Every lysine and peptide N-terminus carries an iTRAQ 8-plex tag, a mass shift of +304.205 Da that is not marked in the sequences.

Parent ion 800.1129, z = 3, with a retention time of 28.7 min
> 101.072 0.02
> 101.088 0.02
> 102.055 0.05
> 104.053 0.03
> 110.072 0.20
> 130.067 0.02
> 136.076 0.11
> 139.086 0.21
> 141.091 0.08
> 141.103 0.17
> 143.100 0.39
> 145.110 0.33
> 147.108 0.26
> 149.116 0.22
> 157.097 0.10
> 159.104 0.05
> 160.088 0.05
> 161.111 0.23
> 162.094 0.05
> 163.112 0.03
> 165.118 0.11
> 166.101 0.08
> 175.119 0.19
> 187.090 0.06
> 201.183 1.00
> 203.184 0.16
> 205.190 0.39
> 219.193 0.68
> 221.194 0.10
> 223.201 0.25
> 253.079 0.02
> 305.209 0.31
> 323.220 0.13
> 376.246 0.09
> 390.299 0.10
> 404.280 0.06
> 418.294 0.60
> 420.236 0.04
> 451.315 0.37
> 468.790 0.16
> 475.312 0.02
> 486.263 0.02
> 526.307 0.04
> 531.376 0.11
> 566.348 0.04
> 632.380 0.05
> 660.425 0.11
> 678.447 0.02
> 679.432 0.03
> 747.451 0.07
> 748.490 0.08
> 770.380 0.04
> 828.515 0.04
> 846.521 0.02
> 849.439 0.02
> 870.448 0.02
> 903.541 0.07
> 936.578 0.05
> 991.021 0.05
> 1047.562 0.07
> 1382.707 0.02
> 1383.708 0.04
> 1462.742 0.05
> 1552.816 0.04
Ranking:
  ILESVGIESDDTRLDK: very strong, 99%
PTMs: only the fixed ones
Bond coverage: 12 of 15
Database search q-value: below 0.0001
Protein: Large ribosomal subunit protein P2 (A0A3Q1EBS5)
Position in protein: 26-41
Species: Acanthochromis polyacanthus
Order not fixed by the main ion series: E8-D10, T12-R13
Peak identities: Imm-E 102.055 | whole tag 305.209 | a1 390.299 | b1 418.294 | y1 451.315 | y5²⁺ 468.790 | internal DTRL 486.263 | y6²⁺ 526.307 | b2 531.376 | y2 566.348 | b3 660.425 | y3 679.432 | b4 747.451 | b5-H2O 828.515 | b5 846.521 | b6 903.541 | y5 936.578 | y15²⁺ 991.021 | y9 1382.707 | b11 1462.742 | y11 1552.816

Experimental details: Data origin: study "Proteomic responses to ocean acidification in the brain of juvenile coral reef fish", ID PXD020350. The sample was taken from Acanthochromis polyacanthus. Whole brain proteins from AllPrep flow-through, acetone precipitated, urea lysis, trypsin digestion, Sep-Pak desalting, iTRAQ 8-plex labelling of pooled samples, SCX fractionation into 15 fractions, nanoLC-MS/MS on Q Exactive HF, positive mode, top-10 HCD, three technical replicates. Recorded for this sample: material: whole brain; time: juvenile, 5 weeks old; extract: protein, tryptic peptides, SCX fractionated; mixed channels: control and elevated CO2 (short-term, long-term, inter-generational) for sensitive and tolerant parental phenotypes. The enzyme used for digestion was trypsin. Measurements were performed with Q Exactive HF as the instrument.